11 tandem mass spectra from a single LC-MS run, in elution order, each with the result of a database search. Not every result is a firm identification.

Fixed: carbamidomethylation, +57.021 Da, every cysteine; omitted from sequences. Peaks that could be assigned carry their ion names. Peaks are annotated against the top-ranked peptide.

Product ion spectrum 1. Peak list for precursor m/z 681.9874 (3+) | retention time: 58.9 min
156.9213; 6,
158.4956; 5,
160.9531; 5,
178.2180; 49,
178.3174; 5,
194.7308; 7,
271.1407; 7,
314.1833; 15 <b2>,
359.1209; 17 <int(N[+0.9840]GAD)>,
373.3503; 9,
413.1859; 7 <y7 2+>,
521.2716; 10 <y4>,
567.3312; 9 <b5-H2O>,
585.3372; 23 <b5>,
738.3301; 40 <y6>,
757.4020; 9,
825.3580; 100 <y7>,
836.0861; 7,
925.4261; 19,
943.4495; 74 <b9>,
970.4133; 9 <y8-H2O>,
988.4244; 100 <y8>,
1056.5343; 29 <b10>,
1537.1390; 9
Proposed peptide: AK[+114.0429]ASLN[+0.9840]GADIYSGCCTLK 90%
Explained intensity: 76%
Source protein: Heterogeneous nuclear ribonucleoprotein L (HNRNPL, P14866)
Location: 247-264
Order taken from the database: A1-K2, A3-L5, N6-D9, G13-C14, C15-K18

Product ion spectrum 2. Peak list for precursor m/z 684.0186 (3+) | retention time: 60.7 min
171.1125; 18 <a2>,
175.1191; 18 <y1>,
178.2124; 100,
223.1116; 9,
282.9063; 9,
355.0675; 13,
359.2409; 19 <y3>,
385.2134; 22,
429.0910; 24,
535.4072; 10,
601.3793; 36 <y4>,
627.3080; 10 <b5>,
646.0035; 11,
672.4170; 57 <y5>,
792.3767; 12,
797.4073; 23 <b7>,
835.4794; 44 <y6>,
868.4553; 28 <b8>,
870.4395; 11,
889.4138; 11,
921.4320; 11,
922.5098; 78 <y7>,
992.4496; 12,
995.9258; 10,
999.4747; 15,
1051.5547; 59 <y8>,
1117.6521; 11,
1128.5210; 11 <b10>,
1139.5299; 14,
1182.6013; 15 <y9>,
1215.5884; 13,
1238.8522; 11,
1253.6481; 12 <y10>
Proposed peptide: TPGK[+114.0429]EAVAMESYAK[+114.0429]ALR 85%
Explained intensity: 57%
Source protein: T-complex protein 1 subunit beta (CCT2, P78371)
Location: 428-444
Order taken from the database: T1-E5, A6-V7, A15-L16

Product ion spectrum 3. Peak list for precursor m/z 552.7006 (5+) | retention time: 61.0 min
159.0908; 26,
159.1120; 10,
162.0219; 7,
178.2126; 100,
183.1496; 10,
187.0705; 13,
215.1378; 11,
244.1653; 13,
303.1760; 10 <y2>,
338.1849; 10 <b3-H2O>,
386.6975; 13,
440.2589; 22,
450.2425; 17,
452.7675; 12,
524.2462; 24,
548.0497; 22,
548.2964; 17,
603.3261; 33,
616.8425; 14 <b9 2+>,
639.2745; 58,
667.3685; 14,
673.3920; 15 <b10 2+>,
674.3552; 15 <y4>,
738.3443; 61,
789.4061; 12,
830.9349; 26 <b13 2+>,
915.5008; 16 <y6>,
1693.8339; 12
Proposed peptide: VQQMHRPK[+114.0429]LIGEELAQLK[+114.0429]EQR 35%

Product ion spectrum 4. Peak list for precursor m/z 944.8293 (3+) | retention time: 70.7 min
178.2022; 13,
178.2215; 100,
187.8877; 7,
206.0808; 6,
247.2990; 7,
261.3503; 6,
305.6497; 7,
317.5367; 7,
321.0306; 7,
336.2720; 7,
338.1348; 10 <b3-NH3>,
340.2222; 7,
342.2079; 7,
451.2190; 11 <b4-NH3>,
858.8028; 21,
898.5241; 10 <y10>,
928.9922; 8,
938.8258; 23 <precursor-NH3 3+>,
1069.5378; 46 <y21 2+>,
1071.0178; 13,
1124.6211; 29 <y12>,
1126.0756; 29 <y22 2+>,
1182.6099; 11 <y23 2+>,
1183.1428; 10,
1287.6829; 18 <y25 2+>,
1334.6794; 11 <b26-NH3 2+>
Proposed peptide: QEPLLIGSTK[+114.0429]SNMGHPEPASGLAALAK via the M+1 peak 60%

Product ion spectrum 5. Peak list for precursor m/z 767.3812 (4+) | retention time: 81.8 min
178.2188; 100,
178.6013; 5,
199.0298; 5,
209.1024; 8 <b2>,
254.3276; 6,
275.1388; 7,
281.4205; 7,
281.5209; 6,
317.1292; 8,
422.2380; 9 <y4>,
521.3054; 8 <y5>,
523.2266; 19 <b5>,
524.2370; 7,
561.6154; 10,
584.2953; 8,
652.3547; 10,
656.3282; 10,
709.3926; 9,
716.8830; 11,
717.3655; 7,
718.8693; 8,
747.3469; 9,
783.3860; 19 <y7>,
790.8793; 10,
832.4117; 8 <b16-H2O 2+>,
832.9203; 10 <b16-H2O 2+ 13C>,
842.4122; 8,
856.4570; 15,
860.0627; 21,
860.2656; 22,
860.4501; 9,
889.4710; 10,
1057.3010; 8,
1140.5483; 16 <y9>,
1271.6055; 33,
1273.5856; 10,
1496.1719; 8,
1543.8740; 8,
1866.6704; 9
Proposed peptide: HAAENPGKYNILGTNTIMDK[+114.0429]MMVAGFK via the M+1 peak 90%
Explained intensity: 20%
Source protein: Heterogeneous nuclear ribonucleoprotein U (HNRNPU, Q00839)
Location: 517-543
Order taken from the database: H1-A2, A3-N5, P6-M18, D19-K20, A24-K27

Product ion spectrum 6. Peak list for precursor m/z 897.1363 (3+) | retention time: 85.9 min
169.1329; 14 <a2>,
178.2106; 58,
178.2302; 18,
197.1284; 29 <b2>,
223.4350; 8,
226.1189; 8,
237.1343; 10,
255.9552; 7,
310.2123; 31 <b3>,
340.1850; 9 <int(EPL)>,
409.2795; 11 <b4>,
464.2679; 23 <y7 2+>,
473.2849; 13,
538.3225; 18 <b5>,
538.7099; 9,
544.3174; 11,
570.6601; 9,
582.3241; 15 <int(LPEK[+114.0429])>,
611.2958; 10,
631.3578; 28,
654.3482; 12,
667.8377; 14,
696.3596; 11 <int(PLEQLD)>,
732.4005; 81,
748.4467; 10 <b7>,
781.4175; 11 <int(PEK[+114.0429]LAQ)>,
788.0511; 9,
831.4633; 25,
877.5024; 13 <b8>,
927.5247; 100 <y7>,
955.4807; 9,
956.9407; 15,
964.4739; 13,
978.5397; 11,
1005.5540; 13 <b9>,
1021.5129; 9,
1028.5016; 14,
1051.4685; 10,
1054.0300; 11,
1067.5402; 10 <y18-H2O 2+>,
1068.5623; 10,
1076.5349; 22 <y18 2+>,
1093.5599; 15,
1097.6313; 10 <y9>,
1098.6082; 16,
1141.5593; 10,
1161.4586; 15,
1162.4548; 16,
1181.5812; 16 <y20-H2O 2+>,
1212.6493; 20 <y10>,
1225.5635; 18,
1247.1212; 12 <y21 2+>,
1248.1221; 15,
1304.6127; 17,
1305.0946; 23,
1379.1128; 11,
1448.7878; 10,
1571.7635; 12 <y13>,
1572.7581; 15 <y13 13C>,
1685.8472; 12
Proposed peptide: PVIVEPLEQLDDEDGLPEK[+114.0429]LAQK 80%; alternatively PVIVEPLEQLDDEDGLPEKLAQK[+114.0429] 20%
The fragments leave the site open.
Source protein: Splicing factor, proline- and glutamine-rich (SFPQ, P23246)
Location: 444-466

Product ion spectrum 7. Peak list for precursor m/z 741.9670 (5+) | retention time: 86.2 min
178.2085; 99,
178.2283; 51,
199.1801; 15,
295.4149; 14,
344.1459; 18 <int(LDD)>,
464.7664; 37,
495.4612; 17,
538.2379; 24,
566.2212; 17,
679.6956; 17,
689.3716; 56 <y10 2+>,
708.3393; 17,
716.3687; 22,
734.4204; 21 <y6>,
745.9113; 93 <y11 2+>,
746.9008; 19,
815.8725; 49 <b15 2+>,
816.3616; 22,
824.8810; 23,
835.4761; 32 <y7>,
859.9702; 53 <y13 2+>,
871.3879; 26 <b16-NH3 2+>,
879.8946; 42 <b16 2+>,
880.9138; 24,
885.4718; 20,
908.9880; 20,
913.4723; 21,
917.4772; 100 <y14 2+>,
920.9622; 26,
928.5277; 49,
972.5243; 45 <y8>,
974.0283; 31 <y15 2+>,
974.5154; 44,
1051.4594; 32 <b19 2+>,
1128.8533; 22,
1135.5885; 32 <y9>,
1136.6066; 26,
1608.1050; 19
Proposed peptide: ACVVHGSDLKDMTSEQLDDILK[+114.0429]YHTEIVFAR via the M+1 peak 90%
Explained intensity: 49%
Source protein: Sodium/potassium-transporting ATPase subunit alpha-1 (ATP1A1, P05023)
Location: 662-692
Order taken from the database: A1-E15, E26-R31

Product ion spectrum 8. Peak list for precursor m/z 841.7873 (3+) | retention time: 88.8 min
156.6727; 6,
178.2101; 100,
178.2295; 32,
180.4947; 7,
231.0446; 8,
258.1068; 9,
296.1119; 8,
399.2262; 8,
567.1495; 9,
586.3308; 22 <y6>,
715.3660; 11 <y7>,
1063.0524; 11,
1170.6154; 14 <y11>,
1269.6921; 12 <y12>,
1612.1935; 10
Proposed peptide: N[+0.9840]GEILQISVGK[+114.0429]VDVIQEPGLSGR 50%; alternatively NGEILQISVGK[+114.0429]VDVIQEPGLSGR via the M+1 peak 5%
The 1 Da shift has two readings: isotope or deamidation.

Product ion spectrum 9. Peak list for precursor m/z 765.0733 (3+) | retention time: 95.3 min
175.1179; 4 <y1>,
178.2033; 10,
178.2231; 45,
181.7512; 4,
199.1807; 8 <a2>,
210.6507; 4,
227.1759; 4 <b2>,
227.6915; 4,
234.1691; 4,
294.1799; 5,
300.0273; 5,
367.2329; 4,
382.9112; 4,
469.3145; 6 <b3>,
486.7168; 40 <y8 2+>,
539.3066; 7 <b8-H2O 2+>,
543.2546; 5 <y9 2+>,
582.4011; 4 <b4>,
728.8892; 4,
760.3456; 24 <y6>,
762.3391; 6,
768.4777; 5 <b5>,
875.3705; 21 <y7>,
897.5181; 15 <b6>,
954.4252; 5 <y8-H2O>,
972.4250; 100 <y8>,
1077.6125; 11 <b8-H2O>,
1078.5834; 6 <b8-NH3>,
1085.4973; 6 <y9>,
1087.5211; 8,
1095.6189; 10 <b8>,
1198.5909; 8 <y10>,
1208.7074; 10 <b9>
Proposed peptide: LLK[+114.0429]IWEPTILPN[+0.9840]GYMFSR 90%
Explained intensity: 74%
Source protein: Zinc finger MYM-type protein 4 (ZMYM4, Q5VZL5)
Location: 1342-1359
Order taken from the database: P7-T8, G13-S17

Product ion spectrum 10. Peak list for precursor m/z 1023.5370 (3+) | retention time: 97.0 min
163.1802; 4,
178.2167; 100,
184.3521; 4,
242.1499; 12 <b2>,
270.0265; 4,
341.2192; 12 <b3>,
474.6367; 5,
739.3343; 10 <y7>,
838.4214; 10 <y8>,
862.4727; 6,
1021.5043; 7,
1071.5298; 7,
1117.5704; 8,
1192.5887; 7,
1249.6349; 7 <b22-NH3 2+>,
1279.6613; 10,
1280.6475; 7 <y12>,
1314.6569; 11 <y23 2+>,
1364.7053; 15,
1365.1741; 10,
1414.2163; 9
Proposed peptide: LQVVAK[+114.0429]DIADTYKVETDIIVADFSSGR via the M+1 peak 40%; alternatively LQVVAKDIADTYK[+114.0429]VETDIIVADFSSGR via the M+1 peak 20%
The fragments leave the site open.

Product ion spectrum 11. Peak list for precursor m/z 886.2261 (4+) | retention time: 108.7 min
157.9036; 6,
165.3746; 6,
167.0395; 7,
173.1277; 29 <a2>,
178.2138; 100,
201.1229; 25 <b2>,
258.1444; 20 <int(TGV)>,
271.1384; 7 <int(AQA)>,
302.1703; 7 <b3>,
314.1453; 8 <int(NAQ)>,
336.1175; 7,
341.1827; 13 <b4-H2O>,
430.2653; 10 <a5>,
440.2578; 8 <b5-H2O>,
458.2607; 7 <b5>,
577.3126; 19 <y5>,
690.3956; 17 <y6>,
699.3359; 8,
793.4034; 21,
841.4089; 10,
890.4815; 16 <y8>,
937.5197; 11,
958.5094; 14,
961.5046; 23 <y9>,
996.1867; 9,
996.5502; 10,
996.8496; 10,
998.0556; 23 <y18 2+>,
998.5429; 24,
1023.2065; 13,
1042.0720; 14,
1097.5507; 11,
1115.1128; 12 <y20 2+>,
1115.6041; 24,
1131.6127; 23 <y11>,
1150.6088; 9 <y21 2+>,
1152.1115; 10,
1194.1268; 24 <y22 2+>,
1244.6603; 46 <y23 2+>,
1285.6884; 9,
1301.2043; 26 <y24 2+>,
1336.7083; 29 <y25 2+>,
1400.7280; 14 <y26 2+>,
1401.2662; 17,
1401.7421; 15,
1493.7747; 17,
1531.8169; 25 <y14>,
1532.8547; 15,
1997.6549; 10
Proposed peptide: SLTGVVNAQALTSAFSPHTKPW[+3.9949]IGLAEALGTLMR 85%
Explained intensity: 53%
Source protein: D-3-phosphoglycerate dehydrogenase (PHGDH, O43175)
Location: 311-344
Order taken from the database: S1-L2, G4-V5, V6-A8, F15-S16, P17-K20, P21-I23, G24-L25, E27-A28, G30-R34

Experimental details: Organism of origin: Homo sapiens. The peptides come from proteins digested with trypsin. MS instrument: Orbitrap Fusion Lumos | fragmentation: HCD.